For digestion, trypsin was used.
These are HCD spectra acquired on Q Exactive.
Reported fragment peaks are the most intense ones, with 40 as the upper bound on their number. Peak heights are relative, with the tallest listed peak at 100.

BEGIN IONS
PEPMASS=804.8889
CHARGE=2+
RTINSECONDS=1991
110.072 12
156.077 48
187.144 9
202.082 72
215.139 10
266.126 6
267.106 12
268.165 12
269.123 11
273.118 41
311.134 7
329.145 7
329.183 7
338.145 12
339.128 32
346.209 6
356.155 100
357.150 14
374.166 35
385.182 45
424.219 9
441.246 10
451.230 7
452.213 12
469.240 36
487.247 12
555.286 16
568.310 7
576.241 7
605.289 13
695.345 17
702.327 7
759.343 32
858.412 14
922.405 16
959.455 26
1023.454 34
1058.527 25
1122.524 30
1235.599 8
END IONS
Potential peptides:
1. SNATIVTYGM[Oxidation]GITQH	very strong, 99%
Formula: C68H109N19O24S; Intensity explained: 80%; Cleavages seen: 11 of 14; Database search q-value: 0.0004; Cleavage: one end was not made by the enzyme
Peak annotations: y1 156.08, y3 385.18, y5 555.29, y6 702.33, y7 759.34, y8 922.41, y9 1023.45, y10 1122.52, y11 1235.60, b2 202.08, b3 273.12, b4 374.17, b5 487.25, y2-H2O 266.13, y2-NH3 267.11, y8-CH4SO 858.41, y9-CH4SO 959.46, y10-CH4SO 1058.53, y13-H2O^2+ 695.35, b4-H2O 356.16, b5-H2O 469.24, b6-H2O 568.31, int TI-CO 187.14, int TI 215.14, imm. H 110.07